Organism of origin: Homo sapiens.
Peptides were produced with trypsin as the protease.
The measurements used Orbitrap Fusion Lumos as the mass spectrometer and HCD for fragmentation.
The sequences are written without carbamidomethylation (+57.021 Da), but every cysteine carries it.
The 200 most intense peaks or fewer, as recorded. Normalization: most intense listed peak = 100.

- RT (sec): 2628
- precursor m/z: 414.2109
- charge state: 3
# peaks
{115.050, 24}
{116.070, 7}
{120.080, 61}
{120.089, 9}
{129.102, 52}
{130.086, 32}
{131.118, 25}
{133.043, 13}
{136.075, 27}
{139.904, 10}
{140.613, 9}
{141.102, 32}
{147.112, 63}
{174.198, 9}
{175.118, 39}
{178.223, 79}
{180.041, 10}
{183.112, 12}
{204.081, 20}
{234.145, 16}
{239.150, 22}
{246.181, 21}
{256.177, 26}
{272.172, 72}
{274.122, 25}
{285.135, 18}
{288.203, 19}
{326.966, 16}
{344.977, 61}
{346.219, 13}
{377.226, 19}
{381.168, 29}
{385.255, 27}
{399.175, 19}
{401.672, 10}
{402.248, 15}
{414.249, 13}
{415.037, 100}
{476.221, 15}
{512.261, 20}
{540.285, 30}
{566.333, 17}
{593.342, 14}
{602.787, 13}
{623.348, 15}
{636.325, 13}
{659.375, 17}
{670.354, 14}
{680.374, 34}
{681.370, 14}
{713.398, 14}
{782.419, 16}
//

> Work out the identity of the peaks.
147.112 is y1; 129.102 is y1-H2O; 130.086 is y1-NH3; 540.285 is y4; 136.075 is Y immonium; 274.122 is b2; 246.181 is y2; 377.226 is y3; 782.419 is y5; 133.043 is C(cam) immonium

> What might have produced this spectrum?
ICANK(gg)YMVK
How sure: 99%
Lower-ranked matches: none in contention

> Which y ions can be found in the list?
y1, y2, y3, y4 and y5.